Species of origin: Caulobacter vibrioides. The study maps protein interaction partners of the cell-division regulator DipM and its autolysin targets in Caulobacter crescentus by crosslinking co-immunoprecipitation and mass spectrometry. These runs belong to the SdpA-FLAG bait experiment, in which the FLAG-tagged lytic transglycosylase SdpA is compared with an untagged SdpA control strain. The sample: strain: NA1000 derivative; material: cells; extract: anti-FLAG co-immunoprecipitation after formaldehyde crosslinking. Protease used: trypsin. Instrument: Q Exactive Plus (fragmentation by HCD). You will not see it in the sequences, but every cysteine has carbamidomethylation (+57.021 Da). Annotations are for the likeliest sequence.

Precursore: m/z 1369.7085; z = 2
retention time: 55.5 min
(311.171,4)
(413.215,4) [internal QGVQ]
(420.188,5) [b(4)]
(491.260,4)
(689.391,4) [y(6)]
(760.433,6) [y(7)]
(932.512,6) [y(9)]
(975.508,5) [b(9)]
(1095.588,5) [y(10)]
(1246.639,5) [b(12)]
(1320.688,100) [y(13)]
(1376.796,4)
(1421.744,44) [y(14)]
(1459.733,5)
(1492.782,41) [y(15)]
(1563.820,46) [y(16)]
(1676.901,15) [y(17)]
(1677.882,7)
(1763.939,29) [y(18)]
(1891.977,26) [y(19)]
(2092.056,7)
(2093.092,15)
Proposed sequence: YAQGVQSLQSLAATPGAYTAASTVNLR [90%]
Formula: C119H192N34O40; Calculated monoisotopic mass: 2737.4035 Da; Precursor error: -0.4 ppm; Explained intensity: 88%; Bonds covered: 12 of 26; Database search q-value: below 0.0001; From protein: 17 kDa surface antigen (CCNA_00359, A0A0H3C5P3); Location: 147-173; Neutral mass: 2737.402 Da